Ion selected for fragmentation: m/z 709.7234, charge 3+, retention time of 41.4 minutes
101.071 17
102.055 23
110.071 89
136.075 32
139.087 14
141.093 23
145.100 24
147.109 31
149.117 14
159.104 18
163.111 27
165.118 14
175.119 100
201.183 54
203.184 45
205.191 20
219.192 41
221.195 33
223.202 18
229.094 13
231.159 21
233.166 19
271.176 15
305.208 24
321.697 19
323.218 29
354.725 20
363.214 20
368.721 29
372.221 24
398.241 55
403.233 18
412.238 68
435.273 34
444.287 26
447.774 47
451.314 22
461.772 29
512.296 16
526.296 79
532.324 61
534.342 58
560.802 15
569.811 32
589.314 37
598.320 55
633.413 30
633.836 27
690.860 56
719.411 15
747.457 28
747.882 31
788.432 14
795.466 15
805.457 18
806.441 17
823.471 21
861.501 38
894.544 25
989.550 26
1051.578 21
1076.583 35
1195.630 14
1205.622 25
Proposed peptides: {"[+304.2054]-RFQSVESGANNVVFIR": "firm"}
Modifications: an iTRAQ 8-plex tag on the N-terminus | Precursor error: -2.6 ppm | Explained intensity: 53% | Bond coverage: 13 of 15 | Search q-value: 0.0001 | Measured neutral mass: 2126.148 Da | Order taken from the database: F2-Q3, F14-I15
Explained peaks:
y1	175.119
y3	435.273
y4	534.342
y5	633.413
y6	747.457
y7	861.501
y9	989.550
y10	1076.583
y11	1205.622
b1++	231.159
b3++	368.721
b4	823.471
b4++	412.238
b5++	461.772
b6	1051.578
b6++	526.296
b7++	569.811
b8	1195.630
b8++	598.320
b9++	633.836
b10++	690.860
b11++	747.882
y2-NH3	271.176
b3-NH3	719.411
b4-H2O	805.457
b4-NH3	806.441
b4-H2O++	403.233
b7-H2O++	560.802
b8-H2O++	589.314
int. NN	229.094
immonium Q	101.071
immonium E	102.055

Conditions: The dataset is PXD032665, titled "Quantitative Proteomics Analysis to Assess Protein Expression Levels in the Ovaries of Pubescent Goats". Sample: Capra hircus. enzyme=trypsin. What were the spectra measured on? Q Exactive HF.